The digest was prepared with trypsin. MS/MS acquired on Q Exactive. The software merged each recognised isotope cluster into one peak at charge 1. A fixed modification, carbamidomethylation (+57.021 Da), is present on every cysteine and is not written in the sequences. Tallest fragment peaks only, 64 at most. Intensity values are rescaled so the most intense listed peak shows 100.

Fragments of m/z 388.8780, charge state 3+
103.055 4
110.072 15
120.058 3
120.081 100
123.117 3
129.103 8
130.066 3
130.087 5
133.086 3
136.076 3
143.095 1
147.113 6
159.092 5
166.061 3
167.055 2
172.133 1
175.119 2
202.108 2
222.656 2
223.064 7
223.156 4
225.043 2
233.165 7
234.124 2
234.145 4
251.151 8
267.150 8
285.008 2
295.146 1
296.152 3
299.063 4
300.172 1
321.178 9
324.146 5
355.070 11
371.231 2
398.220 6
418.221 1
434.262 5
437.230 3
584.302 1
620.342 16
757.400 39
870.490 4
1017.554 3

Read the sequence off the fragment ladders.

The precursor's neutral mass is 1163.612 Da, given m/z 388.8780 and charge 3+.

y fragments, read from the C-terminus, starting with one water and one proton (19.018):
y1 147.113: +128.095 = K
y2 234.145: +87.032 = S
y3 321.178: +87.033 = S
y4 434.262: +113.084 = L/I
y5 620.342: +186.080 = W
y6 757.400: +137.058 = H
y7 870.490: +113.090 = L/I
y8 1017.554: +147.064 = F
Beyond the last y ion, up to the whole peptide (MH+): 147.07 = F

FFLHWLSSK is the matched peptide, and its calculated mass is 1163.613 Da. The steps do not tell L from I, so the letters chosen there are not shown by the ladders.

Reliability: high, 99%
Assignments:
- imm H, 110.07
- imm F, 120.08
- y1-H2O, 129.10
- y1-NH3, 130.09
- y1, 147.11
- imm W, 159.09
- LH-CO internal, 223.16
- y2, 234.15
- LH internal, 251.15
- a2, 267.15
- b2, 295.15
- HW-CO internal, 296.15
- WL internal, 300.17
- y3, 321.18
- HW internal, 324.15
- FLH internal, 398.22
- y4, 434.26
- LHW internal, 437.23
- FLHW internal, 584.30
- y5, 620.34
- y6, 757.40
- y7, 870.49
- y8, 1017.55